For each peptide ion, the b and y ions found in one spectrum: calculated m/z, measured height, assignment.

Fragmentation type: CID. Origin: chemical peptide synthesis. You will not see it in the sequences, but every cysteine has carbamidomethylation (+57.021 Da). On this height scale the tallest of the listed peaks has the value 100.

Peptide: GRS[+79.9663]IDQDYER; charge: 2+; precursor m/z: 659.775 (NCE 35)
productMz=214.13, height=4, ann=b2 | productMz=304.16, height=5, ann=y2 |
productMz=369.15, height=1, ann=b6++ | productMz=381.13, height=8, ann=b3 |
productMz=413.17, height=1, ann=y6++ | productMz=467.22, height=100, ann=y3 |
productMz=494.21, height=2, ann=b4 | productMz=508.20, height=3, ann=b8++ |
productMz=553.21, height=3, ann=y8++ | productMz=582.25, height=14, ann=y4 |
productMz=609.24, height=64, ann=b5 | productMz=631.26, height=5, ann=y9++ |
productMz=710.31, height=88, ann=y5 | productMz=737.30, height=10, ann=b6 |
productMz=825.34, height=30, ann=y6 | productMz=852.32, height=52, ann=b7 |
productMz=938.42, height=22, ann=y7 | productMz=1015.39, height=5, ann=b8 |
productMz=1105.42, height=9, ann=y8 | productMz=1144.43, height=12, ann=b9

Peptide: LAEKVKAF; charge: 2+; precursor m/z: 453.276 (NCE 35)
productMz=166.09, height=63, ann=y1 | productMz=185.13, height=53, ann=b2 |
productMz=221.64, height=2, ann=b4++ | productMz=237.12, height=33, ann=y2 |
productMz=296.69, height=5, ann=y5++ | productMz=314.17, height=15, ann=b3 |
productMz=335.22, height=2, ann=b6++ | productMz=361.22, height=54, ann=y6++ |
productMz=365.22, height=24, ann=y3 | productMz=370.74, height=57, ann=b7++ |
productMz=396.73, height=100, ann=y7++ | productMz=442.27, height=37, ann=b4 |
productMz=464.29, height=26, ann=y4 | productMz=541.33, height=37, ann=b5 |
productMz=592.38, height=49, ann=y5 | productMz=669.43, height=32, ann=b6 |
productMz=721.42, height=96, ann=y6 | productMz=740.47, height=38, ann=b7 |
productMz=792.46, height=28, ann=y7

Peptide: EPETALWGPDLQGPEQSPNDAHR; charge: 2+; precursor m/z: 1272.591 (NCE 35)
productMz=383.21, height=21, ann=y3 | productMz=457.19, height=2, ann=b4 |
productMz=498.24, height=2, ann=y4 | productMz=528.23, height=4, ann=b5 |
productMz=641.31, height=11, ann=b6 | productMz=668.31, height=2, ann=y12++ |
productMz=709.34, height=45, ann=y6 | productMz=782.36, height=6, ann=y14++ |
productMz=796.37, height=38, ann=y7 | productMz=827.39, height=23, ann=b7 |
productMz=830.89, height=11, ann=y15++ | productMz=859.40, height=21, ann=y16++ |
productMz=884.41, height=13, ann=b8 | productMz=924.43, height=19, ann=y8 |
productMz=952.44, height=64, ann=y17++ | productMz=981.47, height=4, ann=b9 |
productMz=1008.98, height=38, ann=y18++ | productMz=1044.50, height=6, ann=y19++ |
productMz=1053.47, height=4, ann=y9 | productMz=1096.49, height=25, ann=b10 |
productMz=1150.52, height=38, ann=y10 | productMz=1185.54, height=4, ann=b22++ |
productMz=1207.55, height=96, ann=y11 | productMz=1209.58, height=81, ann=b11 |
productMz=1335.60, height=15, ann=y12 | productMz=1337.64, height=25, ann=b12 |
productMz=1394.66, height=6, ann=b13 | productMz=1448.69, height=100, ann=y13 |
productMz=1563.71, height=6, ann=y14 | productMz=1620.75, height=2, ann=b15 |
productMz=1660.77, height=36, ann=y15 | productMz=1717.79, height=85, ann=y16 |
productMz=1748.81, height=4, ann=b16 | productMz=1835.84, height=4, ann=b17 |
productMz=1903.87, height=11, ann=y17

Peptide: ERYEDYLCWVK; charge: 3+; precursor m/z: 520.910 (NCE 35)
productMz=246.18, height=3, ann=y2 | productMz=296.65, height=11, ann=y4++ |
productMz=347.15, height=3, ann=b5++ | productMz=353.19, height=22, ann=y5++ |
productMz=428.68, height=13, ann=b6++ | productMz=432.26, height=9, ann=y3 |
productMz=434.72, height=12, ann=y6++ | productMz=485.22, height=59, ann=b7++ |
productMz=492.24, height=6, ann=y7++ | productMz=556.76, height=4, ann=y8++ |
productMz=565.23, height=4, ann=b8++ | productMz=578.26, height=3, ann=b4 |
productMz=592.29, height=100, ann=y4 | productMz=638.29, height=1, ann=y9++ |
productMz=658.27, height=9, ann=b9++ | productMz=693.28, height=12, ann=b5 |
productMz=705.38, height=34, ann=y5 | productMz=707.81, height=17, ann=b10++ |
productMz=716.34, height=6, ann=y10++ | productMz=856.35, height=22, ann=b6 |
productMz=868.44, height=3, ann=y6 | productMz=969.43, height=3, ann=b7

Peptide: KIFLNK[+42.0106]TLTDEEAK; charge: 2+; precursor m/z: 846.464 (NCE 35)
productMz=242.19, height=3, ann=b2 | productMz=347.19, height=16, ann=y3 |
productMz=389.25, height=9, ann=b3 | productMz=453.72, height=2, ann=y8++ |
productMz=476.24, height=74, ann=y4 | productMz=502.34, height=24, ann=b4 |
productMz=538.78, height=3, ann=y9++ | productMz=551.34, height=6, ann=b9++ |
productMz=591.26, height=39, ann=y5 | productMz=595.80, height=15, ann=y10++ |
productMz=616.38, height=10, ann=b5 | productMz=652.34, height=15, ann=y11++ |
productMz=673.37, height=6, ann=b11++ | productMz=692.31, height=68, ann=y6 |
productMz=725.87, height=16, ann=y12++ | productMz=773.41, height=14, ann=b13++ |
productMz=786.49, height=31, ann=b6 | productMz=805.39, height=57, ann=y7 |
productMz=887.53, height=14, ann=b7 | productMz=906.44, height=100, ann=y8 |
productMz=1000.62, height=38, ann=b8 | productMz=1076.55, height=51, ann=y9 |
productMz=1101.67, height=16, ann=b9 | productMz=1190.59, height=78, ann=y10 |
productMz=1216.69, height=40, ann=b10 | productMz=1303.67, height=28, ann=y11 |
productMz=1345.74, height=9, ann=b11 | productMz=1450.74, height=25, ann=y12 |
productMz=1474.78, height=13, ann=b12 | productMz=1545.82, height=8, ann=b13 |
productMz=1563.83, height=6, ann=y13

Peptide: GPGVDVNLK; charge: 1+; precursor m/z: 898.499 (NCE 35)
productMz=260.20, height=5, ann=y2 | productMz=311.17, height=5, ann=b4 |
productMz=374.24, height=49, ann=y3 | productMz=426.20, height=21, ann=b5 |
productMz=473.31, height=100, ann=y4 | productMz=525.27, height=21, ann=b6 |
productMz=588.34, height=59, ann=y5 | productMz=639.31, height=17, ann=b7 |
productMz=687.40, height=19, ann=y6 | productMz=744.43, height=89, ann=y7 |
productMz=752.39, height=68, ann=b8 | productMz=841.48, height=13, ann=y8

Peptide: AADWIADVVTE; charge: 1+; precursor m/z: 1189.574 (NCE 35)
productMz=444.19, height=2, ann=b4 | productMz=557.27, height=6, ann=b5 |
productMz=628.31, height=8, ann=b6 | productMz=633.31, height=2, ann=y6 |
productMz=743.34, height=8, ann=b7 | productMz=746.39, height=3, ann=y7 |
productMz=842.40, height=70, ann=b8 | productMz=932.47, height=4, ann=y8 |
productMz=941.47, height=100, ann=b9 | productMz=1042.52, height=44, ann=b10

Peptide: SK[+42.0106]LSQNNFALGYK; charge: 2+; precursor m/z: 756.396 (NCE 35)
productMz=258.14, height=23, ann=b2 | productMz=310.18, height=4, ann=y2 |
productMz=367.20, height=30, ann=y3 | productMz=371.23, height=38, ann=b3 |
productMz=458.26, height=5, ann=b4 | productMz=480.28, height=22, ann=y4 |
productMz=481.24, height=2, ann=b8++ | productMz=551.32, height=19, ann=y5 |
productMz=586.32, height=6, ann=b5 | productMz=627.83, height=7, ann=y11++ |
productMz=683.34, height=3, ann=b12++ | productMz=698.39, height=11, ann=y6 |
productMz=700.36, height=6, ann=b6 | productMz=712.88, height=4, ann=y12++ |
productMz=812.43, height=17, ann=y7 | productMz=814.41, height=4, ann=b7 |
productMz=926.47, height=33, ann=y8 | productMz=961.47, height=6, ann=b8 |
productMz=1032.51, height=6, ann=b9 | productMz=1054.53, height=23, ann=y9 |
productMz=1141.56, height=100, ann=y10 | productMz=1145.59, height=20, ann=b10 |
productMz=1202.62, height=5, ann=b11 | productMz=1254.65, height=70, ann=y11 |
productMz=1365.68, height=12, ann=b12

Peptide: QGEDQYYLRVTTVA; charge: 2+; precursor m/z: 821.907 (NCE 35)
productMz=290.17, height=2, ann=y3 | productMz=315.13, height=2, ann=b3 |
productMz=391.22, height=4, ann=y4 | productMz=430.16, height=6, ann=b4 |
productMz=490.29, height=2, ann=y5 | productMz=543.30, height=1, ann=y9++ |
productMz=558.22, height=3, ann=b5 | productMz=577.27, height=4, ann=b9++ |
productMz=607.33, height=2, ann=y10++ | productMz=626.80, height=9, ann=b10++ |
productMz=646.39, height=33, ann=y6 | productMz=664.85, height=3, ann=y11++ |
productMz=677.33, height=21, ann=b11++ | productMz=721.28, height=5, ann=b6 |
productMz=727.85, height=21, ann=b12++ | productMz=729.37, height=8, ann=y12++ |
productMz=757.88, height=4, ann=y13++ | productMz=759.47, height=100, ann=y7 |
productMz=777.38, height=28, ann=b13++ | productMz=884.34, height=5, ann=b7 |
productMz=922.54, height=23, ann=y8 | productMz=997.43, height=9, ann=b8 |
productMz=1085.60, height=12, ann=y9 | productMz=1153.53, height=9, ann=b9 |
productMz=1213.66, height=12, ann=y10 | productMz=1252.60, height=13, ann=b10 |
productMz=1328.68, height=5, ann=y11 | productMz=1353.64, height=9, ann=b11 |
productMz=1454.69, height=2, ann=b12 | productMz=1457.73, height=1, ann=y12

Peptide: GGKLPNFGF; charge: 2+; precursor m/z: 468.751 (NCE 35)
productMz=166.09, height=19, ann=y1 | productMz=223.11, height=24, ann=y2 |
productMz=227.14, height=2, ann=b5++ | productMz=243.15, height=13, ann=b3 |
productMz=356.23, height=74, ann=b4 | productMz=357.70, height=8, ann=b7++ |
productMz=370.18, height=18, ann=y3 | productMz=386.21, height=30, ann=b8++ |
productMz=411.73, height=6, ann=y7++ | productMz=440.24, height=23, ann=y8++ |
productMz=453.28, height=13, ann=b5 | productMz=484.22, height=7, ann=y4 |
productMz=567.32, height=20, ann=b6 | productMz=581.27, height=100, ann=y5 |
productMz=694.36, height=37, ann=y6 | productMz=714.39, height=49, ann=b7 |
productMz=771.41, height=45, ann=b8 | productMz=822.45, height=5, ann=y7

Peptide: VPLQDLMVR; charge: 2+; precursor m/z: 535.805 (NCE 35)
productMz=175.12, height=4, ann=y1 | productMz=197.13, height=3, ann=b2 |
productMz=274.19, height=4, ann=y2 | productMz=310.21, height=2, ann=b3 |
productMz=381.20, height=1, ann=y6++ | productMz=405.23, height=6, ann=y3 |
productMz=437.74, height=5, ann=y7++ | productMz=438.27, height=3, ann=b4 |
productMz=486.27, height=100, ann=y8++ | productMz=518.31, height=16, ann=y4 |
productMz=553.30, height=4, ann=b5 | productMz=633.34, height=15, ann=y5 |
productMz=666.38, height=2, ann=b6 | productMz=761.40, height=20, ann=y6 |
productMz=797.42, height=3, ann=b7 | productMz=874.48, height=19, ann=y7 |
productMz=896.49, height=4, ann=b8 | productMz=971.53, height=4, ann=y8

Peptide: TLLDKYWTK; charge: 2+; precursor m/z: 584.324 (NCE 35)
productMz=215.14, height=31, ann=b2 | productMz=248.16, height=11, ann=y2 |
productMz=328.22, height=7, ann=b3 | productMz=363.20, height=7, ann=y5++ |
productMz=420.72, height=4, ann=y6++ | productMz=434.24, height=16, ann=y3 |
productMz=443.25, height=10, ann=b4 | productMz=460.75, height=1, ann=b7++ |
productMz=477.26, height=100, ann=y7++ | productMz=511.27, height=8, ann=b8++ |
productMz=533.80, height=33, ann=y8++ | productMz=571.34, height=8, ann=b5 |
productMz=597.30, height=23, ann=y4 | productMz=725.40, height=34, ann=y5 |
productMz=734.41, height=13, ann=b6 | productMz=840.43, height=57, ann=y6 |
productMz=920.49, height=18, ann=b7 | productMz=953.51, height=92, ann=y7 |
productMz=1021.54, height=19, ann=b8 | productMz=1066.59, height=1, ann=y8

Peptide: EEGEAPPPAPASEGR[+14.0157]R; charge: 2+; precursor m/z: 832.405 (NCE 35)
productMz=316.11, height=1, ann=b3 | productMz=402.26, height=7, ann=y3 |
productMz=477.76, height=7, ann=y9++ | productMz=516.19, height=1, ann=b5 |
productMz=526.29, height=13, ann=y10++ | productMz=531.30, height=1, ann=y4 |
productMz=574.81, height=85, ann=y11++ | productMz=610.33, height=80, ann=y12++ |
productMz=613.25, height=1, ann=b6 | productMz=618.33, height=1, ann=y5 |
productMz=674.85, height=3, ann=y13++ | productMz=703.36, height=100, ann=y14++ |
productMz=745.35, height=1, ann=b15++ | productMz=767.88, height=60, ann=y15++ |
productMz=786.42, height=8, ann=y7 | productMz=807.35, height=2, ann=b8 |
productMz=857.46, height=1, ann=y8 | productMz=878.39, height=3, ann=b9 |
productMz=954.51, height=4, ann=y9 | productMz=1046.48, height=2, ann=b11 |
productMz=1051.56, height=8, ann=y10 | productMz=1133.51, height=1, ann=b12 |
productMz=1148.62, height=5, ann=y11 | productMz=1262.55, height=3, ann=b13 |
productMz=1489.69, height=10, ann=b15

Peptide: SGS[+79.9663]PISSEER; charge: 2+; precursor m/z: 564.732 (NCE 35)
productMz=175.12, height=5, ann=y1 | productMz=304.16, height=18, ann=y2 |
productMz=312.06, height=27, ann=b3 | productMz=409.11, height=49, ann=b4 |
productMz=433.20, height=9, ann=y3 | productMz=492.71, height=30, ann=y8++ |
productMz=520.24, height=40, ann=y4 | productMz=521.22, height=9, ann=y9++ |
productMz=522.20, height=27, ann=b5 | productMz=607.27, height=100, ann=y5 |
productMz=609.23, height=5, ann=b6 | productMz=720.35, height=10, ann=y6 |
productMz=817.41, height=73, ann=y7 | productMz=825.30, height=2, ann=b8 |
productMz=954.35, height=5, ann=b9 | productMz=984.40, height=1, ann=y8